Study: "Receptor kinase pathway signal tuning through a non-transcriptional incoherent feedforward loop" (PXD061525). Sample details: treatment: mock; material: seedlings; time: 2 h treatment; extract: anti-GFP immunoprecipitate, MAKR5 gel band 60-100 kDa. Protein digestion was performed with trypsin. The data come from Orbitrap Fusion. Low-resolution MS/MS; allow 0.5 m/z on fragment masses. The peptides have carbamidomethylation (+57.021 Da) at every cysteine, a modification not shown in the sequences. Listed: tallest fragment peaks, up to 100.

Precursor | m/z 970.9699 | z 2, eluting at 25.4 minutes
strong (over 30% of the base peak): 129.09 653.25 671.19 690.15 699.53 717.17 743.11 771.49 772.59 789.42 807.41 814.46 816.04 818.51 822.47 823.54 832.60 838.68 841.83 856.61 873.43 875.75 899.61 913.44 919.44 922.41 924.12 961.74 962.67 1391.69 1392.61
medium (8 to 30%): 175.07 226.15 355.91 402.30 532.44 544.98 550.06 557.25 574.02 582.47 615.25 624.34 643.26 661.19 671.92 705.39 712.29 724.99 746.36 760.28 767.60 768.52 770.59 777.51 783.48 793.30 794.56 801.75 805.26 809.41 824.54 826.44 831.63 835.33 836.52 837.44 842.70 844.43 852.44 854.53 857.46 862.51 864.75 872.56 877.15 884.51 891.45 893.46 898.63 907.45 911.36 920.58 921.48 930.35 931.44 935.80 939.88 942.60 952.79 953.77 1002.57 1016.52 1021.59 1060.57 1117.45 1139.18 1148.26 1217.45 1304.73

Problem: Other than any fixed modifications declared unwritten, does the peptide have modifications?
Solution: None to report.

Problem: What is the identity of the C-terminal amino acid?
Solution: That is arginine (R).

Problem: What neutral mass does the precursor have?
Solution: Using (m/z − 1.00728) × 2, the mass is 1939.925 Da.

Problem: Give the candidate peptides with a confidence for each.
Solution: {"GSNKYSSTNAITGEEVQR": "99%"}

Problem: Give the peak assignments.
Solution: {"1391.69": "y13", "818.51": "y7", "1392.61": "y13 iso1", "717.17": "y6", "841.83": "y15^2", "961.74": "parent-H2O^2", "807.41": "b8-H2O", "653.25": "y12^2", "931.44": "y8", "175.07": "y1", "921.48": "b9-H2O", "1304.73": "y12", "1002.57": "y9", "643.26": "y5-NH3", "402.30": "y3", "942.60": "y17^2", "1217.45": "y11"}

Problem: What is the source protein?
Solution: 2-isopropylmalate synthase 1, chloroplastic (IPMS1, Q9LPR4), residues 568 to 585; it is shared, with other genes numbering 2.